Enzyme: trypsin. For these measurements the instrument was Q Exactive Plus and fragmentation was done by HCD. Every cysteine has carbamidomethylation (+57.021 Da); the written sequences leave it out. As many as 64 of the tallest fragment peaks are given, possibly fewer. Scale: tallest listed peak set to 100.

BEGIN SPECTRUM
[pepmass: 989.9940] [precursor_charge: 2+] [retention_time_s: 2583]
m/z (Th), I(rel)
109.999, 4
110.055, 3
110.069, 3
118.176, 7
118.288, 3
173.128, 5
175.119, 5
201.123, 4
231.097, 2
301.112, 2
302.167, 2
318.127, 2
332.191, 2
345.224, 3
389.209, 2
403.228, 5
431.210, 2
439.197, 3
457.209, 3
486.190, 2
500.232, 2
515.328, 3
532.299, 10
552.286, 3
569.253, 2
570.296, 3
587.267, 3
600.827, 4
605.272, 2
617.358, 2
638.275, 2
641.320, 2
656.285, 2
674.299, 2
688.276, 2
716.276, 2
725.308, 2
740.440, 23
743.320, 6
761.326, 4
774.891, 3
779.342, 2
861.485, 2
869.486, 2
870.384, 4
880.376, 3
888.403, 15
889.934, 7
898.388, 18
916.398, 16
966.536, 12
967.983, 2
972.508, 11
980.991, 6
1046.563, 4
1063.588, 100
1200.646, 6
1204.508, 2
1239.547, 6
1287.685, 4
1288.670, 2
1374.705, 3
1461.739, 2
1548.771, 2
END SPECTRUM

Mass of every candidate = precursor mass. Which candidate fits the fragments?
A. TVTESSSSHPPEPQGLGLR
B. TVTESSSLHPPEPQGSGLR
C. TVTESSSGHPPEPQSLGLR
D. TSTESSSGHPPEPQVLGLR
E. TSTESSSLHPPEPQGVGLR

A. Matched b and y ions per candidate: 23 for A, 12 for B, 12 for C, 2 for D and 2 for E.

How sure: 0.99
Identified fragments: 110.069 is Imm-H, 173.128 is a2, 175.119 is y1, 201.123 is b2, 231.097 is internal TE, 302.167 is b3, 318.127 is internal TES, 345.224 is y3, 431.210 is b4, 500.232 is b5-H2O, 515.328 is y5, 532.299 is y10²⁺, 587.267 is b6-H2O, 600.827 is y11²⁺, 605.272 is b6, 674.299 is b7-H2O, 740.440 is y7, 761.326 is b8-H2O, 774.891 is y15²⁺, 779.342 is b8, 869.486 is y8, 888.403 is a9, 889.934 is y17²⁺, 898.388 is b9-H2O, 916.398 is b9, 966.536 is y9, 980.991 is precursor-H2O²⁺, 1046.563 is y10-NH3, 1063.588 is y10, 1200.646 is y11, 1239.547 is b12, 1287.685 is y12, 1374.705 is y13, 1461.739 is y14, 1548.771 is y15